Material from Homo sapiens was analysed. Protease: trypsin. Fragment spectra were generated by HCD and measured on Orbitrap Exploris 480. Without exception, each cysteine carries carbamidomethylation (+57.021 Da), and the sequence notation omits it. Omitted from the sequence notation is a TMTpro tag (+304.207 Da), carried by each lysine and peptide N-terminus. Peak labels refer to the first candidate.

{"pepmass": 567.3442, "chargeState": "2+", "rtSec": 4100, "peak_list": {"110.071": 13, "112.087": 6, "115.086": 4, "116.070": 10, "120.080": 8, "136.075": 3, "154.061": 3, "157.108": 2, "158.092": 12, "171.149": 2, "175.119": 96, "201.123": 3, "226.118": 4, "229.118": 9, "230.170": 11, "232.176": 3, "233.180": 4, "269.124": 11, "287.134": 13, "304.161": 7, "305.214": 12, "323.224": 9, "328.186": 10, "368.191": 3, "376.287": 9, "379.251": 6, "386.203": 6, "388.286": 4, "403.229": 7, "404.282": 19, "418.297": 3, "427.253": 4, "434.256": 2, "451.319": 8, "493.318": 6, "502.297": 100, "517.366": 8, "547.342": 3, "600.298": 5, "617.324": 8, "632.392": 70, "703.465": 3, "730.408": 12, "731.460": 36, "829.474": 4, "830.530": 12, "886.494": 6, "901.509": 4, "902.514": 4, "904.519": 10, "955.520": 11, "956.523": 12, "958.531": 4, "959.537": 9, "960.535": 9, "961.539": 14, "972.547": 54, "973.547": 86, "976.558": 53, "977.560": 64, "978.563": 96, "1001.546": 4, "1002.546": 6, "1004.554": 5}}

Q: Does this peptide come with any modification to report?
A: Nope.

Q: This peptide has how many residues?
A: Number of residues: 7.

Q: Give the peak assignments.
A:
y4	502.297
y1	175.119
b3	632.392
b4	731.460
b1	404.282
y2-NH3	287.134
y6	730.408
y1-NH3	158.092
b5	830.530
tag ion	305.214
LDV internal	328.186
a1	376.287
LD internal	229.118
y5	617.324
b2	517.366
y3	403.229
y2	304.161
Imm-R-NH3	112.087
y3-NH3	386.203
y5-NH3	600.298
LDVV internal	427.253
a4	703.465
LD-CO internal	201.123
y1-H2O	157.108

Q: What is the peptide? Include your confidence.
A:
  VLDVVER | 99%

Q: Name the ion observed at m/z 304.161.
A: The peak at m/z 304.161 is the ion y2, which here means the last 2 residues (ER), charge 1+.

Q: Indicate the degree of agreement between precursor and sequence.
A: Calculated m/z: 567.3461; error: -3.4 ppm.

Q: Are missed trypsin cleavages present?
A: Missed cleavages: none.